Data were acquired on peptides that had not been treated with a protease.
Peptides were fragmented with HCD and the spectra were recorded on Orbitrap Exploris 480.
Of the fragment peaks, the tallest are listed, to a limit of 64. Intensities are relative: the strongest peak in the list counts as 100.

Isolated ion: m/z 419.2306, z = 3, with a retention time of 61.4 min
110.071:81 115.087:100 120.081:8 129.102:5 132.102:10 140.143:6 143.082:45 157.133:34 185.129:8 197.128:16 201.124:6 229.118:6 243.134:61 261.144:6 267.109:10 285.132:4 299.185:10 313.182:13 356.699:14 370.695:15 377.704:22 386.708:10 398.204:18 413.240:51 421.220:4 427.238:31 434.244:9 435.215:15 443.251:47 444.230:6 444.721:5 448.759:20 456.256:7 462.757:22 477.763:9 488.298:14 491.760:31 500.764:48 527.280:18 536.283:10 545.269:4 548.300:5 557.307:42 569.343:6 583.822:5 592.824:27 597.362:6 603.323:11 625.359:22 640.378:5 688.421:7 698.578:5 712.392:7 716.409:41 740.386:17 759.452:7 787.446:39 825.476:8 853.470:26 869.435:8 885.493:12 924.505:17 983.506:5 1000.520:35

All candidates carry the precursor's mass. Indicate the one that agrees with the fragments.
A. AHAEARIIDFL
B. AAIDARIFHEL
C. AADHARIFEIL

Which one? B, AAIDARIFHEL. The number of matched b and y ions is 2 for A, 11 for B and 4 for C.

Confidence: almost certain, 99%
Fragment assignments: 132.102 y1; 261.144 y2; 398.204 y3; 545.269 y4; 885.493 y7; 443.251 y7^2; 1000.520 y8; 500.764 y8^2; 557.307 y9^2; 592.824 y10^2; 143.082 b2; 243.134 y2-H2O; 434.244 y7-H2O^2; 491.760 y8-H2O^2; 548.300 y9-H2O^2; 583.822 y10-H2O^2; 115.087 a2; 157.133 AI-CO internal; 185.129 AI internal; 201.124 ID-CO internal; 229.118 ID internal; 267.109 HE internal; 285.132 FH internal; 456.256 IDAR internal; 488.298 ARIF internal; 110.071 immonium H; 120.081 immonium F